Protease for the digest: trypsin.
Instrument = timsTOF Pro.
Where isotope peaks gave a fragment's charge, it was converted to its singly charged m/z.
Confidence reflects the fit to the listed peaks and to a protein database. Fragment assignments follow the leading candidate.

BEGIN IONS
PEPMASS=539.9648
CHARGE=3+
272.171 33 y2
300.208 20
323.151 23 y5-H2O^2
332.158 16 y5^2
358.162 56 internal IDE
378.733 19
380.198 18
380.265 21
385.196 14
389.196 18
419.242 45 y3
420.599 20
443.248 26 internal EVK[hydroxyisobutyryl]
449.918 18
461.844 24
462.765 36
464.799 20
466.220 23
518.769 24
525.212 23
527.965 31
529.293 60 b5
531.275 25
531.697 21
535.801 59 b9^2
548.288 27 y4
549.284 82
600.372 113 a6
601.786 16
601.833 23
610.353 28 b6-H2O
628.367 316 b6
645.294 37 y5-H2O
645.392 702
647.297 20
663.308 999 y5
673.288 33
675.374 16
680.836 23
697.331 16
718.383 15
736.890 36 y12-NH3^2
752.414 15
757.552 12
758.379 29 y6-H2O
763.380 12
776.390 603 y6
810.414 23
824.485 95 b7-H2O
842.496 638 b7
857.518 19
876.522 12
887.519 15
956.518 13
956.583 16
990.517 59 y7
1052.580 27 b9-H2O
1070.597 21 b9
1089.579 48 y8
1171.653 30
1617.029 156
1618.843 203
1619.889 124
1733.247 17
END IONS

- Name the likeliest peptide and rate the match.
  KGLTEVK[hydroxyisobutyryl]IDEFPR (fairly high)

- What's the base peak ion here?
  At m/z 663.308 the ion is y5, which denotes the last 5 residues (DEFPR), charge 1+.

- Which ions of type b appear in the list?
  b5, b6, b7 and b9.

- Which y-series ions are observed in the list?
  y2, y3, y4, y5, y6, y7 and y8.